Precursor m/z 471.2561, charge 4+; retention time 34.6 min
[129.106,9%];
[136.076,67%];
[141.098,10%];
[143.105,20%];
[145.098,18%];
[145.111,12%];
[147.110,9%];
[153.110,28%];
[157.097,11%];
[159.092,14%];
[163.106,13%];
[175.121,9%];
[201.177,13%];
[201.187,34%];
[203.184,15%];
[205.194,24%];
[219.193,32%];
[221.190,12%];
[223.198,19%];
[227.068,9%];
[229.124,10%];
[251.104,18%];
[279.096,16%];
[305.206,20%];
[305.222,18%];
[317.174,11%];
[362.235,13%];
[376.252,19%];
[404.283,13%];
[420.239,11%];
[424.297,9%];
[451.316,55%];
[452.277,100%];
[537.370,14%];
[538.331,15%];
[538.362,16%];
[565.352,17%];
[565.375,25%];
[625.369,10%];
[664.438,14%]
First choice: [+304.2054]-FLVEDYDASSK[+304.2054] [90%]
Chemical formula: C71[13C]14H132N18[15N]2O27; Share of listed intensity explained: 34%; Cleavages seen: 4 of 10; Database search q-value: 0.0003; Protein match: Phosphoinositide phospholipase C (PLCD1, A0ABI7WPV0); Residues: 723-733; Neutral mass: 1880.995 Da; Order not fixed by the main ion series: E4-S10
Fragment annotation:
- imm Y, 136.076
- y1, 451.316
- b1, 452.277
- a2, 537.370
- b2, 565.375
- b3, 664.438

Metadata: Sample: Felis catus. Experimental condition: time: 7 days post-infection. Protease for the digest: trypsin. The mass spectrometer used for acquisition was TripleTOF 5600.